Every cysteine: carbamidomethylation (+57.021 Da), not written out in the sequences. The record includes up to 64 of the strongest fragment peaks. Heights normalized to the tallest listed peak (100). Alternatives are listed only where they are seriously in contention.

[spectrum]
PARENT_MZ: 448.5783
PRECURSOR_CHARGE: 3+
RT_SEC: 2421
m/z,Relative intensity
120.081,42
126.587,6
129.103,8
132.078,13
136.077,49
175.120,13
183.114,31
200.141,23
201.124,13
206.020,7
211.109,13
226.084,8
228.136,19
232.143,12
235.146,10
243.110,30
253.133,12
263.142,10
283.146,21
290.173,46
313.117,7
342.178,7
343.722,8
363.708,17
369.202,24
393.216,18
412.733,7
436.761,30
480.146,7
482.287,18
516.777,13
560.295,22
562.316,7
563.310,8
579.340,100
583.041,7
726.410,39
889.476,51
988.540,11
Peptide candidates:
- LNQVYFPLHGR, high
Modifications: none; Molecular formula: C63H94N18O15; Theoretical neutral mass: 1342.7146 Da; Share of listed intensity explained: 69%; Backbone bonds with an ion: 9 of 10; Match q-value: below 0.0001; Protein: 28S ribosomal protein S22, mitochondrial (LOC113491756, A0A7E5V8U9); Location: 173-183; Species: Trichoplusia ni; Residues whose order the peaks leave open: L1-N2
Assignments: y1 (175.120); y2 (232.143); y3 (369.202); y4 (482.287); y5 (579.340); y5^2 (290.173); y6 (726.410); y6^2 (363.708); y7 (889.476); y8 (988.540); b2 (228.136); y5-NH3 (562.316); b2-NH3 (211.109); a2 (200.141); internal VY-CO (235.146); internal NQ (243.110); internal VY (263.142); internal NQV (342.178); Imm-F (120.081); Imm-Y (136.077)

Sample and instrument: Sample origin: Trichoplusia ni. Sample conditions: strain: High Five cells; material: purified recombinant human UBR4/KCMF1/CALM1 complex with copurified insect proteins; extract: HisTrap affinity and size-exclusion purification. The protease here was trypsin. The measurements used Orbitrap Exploris 480 as the mass spectrometer and HCD for fragmentation.